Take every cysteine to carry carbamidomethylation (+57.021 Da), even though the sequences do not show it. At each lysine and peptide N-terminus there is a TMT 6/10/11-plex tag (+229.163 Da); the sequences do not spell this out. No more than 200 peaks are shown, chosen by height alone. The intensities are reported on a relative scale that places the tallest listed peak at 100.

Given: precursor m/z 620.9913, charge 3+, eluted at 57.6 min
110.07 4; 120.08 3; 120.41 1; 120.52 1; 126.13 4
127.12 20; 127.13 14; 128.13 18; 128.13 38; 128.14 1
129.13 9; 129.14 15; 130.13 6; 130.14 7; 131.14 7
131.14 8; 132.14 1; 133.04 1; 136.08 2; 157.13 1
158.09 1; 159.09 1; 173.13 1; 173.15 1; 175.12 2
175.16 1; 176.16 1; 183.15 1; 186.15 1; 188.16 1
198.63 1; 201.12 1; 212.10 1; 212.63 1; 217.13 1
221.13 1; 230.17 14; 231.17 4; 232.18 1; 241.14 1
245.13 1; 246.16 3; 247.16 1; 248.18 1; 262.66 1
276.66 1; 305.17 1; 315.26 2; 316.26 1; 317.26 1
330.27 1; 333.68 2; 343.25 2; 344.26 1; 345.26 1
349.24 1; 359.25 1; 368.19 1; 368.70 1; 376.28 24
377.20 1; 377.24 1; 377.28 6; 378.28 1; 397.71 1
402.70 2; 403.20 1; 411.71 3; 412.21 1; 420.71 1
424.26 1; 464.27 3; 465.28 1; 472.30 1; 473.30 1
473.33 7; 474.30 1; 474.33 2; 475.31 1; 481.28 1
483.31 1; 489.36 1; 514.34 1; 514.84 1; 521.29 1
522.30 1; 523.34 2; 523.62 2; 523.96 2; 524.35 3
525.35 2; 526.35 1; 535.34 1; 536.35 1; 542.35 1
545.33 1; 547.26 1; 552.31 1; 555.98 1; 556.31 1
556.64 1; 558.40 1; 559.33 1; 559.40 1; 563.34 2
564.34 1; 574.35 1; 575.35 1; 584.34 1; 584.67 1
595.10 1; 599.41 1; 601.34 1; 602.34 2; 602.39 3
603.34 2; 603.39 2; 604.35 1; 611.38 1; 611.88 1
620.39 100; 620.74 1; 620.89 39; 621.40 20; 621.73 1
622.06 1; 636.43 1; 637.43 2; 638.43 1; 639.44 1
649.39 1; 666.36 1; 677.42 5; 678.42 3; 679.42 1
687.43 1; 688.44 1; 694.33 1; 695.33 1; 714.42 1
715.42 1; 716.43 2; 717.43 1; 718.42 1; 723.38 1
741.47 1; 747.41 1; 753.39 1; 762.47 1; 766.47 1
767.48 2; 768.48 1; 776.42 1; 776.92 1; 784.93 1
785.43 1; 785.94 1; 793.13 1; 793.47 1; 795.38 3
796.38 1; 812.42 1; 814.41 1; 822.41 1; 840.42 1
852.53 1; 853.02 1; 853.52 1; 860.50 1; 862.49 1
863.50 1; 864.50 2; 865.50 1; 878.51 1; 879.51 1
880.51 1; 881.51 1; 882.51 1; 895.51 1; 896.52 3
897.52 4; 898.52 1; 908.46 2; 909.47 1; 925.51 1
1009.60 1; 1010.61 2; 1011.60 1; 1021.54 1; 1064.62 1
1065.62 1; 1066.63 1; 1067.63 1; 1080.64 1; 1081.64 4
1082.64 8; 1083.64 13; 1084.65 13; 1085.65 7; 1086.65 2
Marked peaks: [(175.12, "y1"), (246.16, "y2"), (547.26, "y4"), (694.33, "y5"), (795.38, "y6"), (908.46, "y7"), (1021.54, "y8"), (424.26, "b2"), (212.63, "b2++"), (481.28, "b3"), (241.14, "b3++"), (552.31, "b4"), (276.66, "b4++"), (305.17, "b5++"), (666.36, "b6"), (333.68, "b6++"), (753.39, "b7"), (377.20, "b7++"), (840.42, "b8"), (420.71, "b8++"), (158.09, "y1-NH3"), (368.19, "b7-H2O++"), (822.41, "b8-H2O"), (411.71, "b8-H2O++"), (812.42, "a8"), (110.07, "imm. H"), (120.08, "imm. F"), (159.09, "imm. W"), (230.17, "whole tag"), (126.13, "tag reporter"), (127.12, "tag reporter"), (127.13, "tag reporter"), (128.13, "tag reporter"), (128.13, "tag reporter"), (128.14, "tag reporter"), (129.13, "tag reporter"), (129.14, "tag reporter"), (130.13, "tag reporter"), (130.14, "tag reporter"), (131.14, "tag reporter"), (131.14, "tag reporter"), (132.14, "tag reporter M+1"), (231.17, "whole tag M+1"), (232.18, "whole tag M+2"), (247.16, "y2 M+1"), (368.70, "b7-H2O++ M+1"), (412.21, "b8-H2O++ M+1"), (695.33, "y5 M+1"), (796.38, "y6 M+1"), (909.47, "y7 M+1")]
Leading candidate: GHGAGGSSILTFWDAR (almost certain)
Modified residues: only the fixed ones
Monoisotopic mass: 1859.9481 Da
Error: +2.1 ppm
Bonds covered: 13 of 15
Observed mass: 1859.952 Da
Order taken from the database: G1-H2, W13-D14

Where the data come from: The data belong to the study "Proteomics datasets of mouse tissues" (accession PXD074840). The sample is from Mus musculus. Digestion was done with trypsin. MS2 spectra: HCD, acquired on Orbitrap Exploris 240.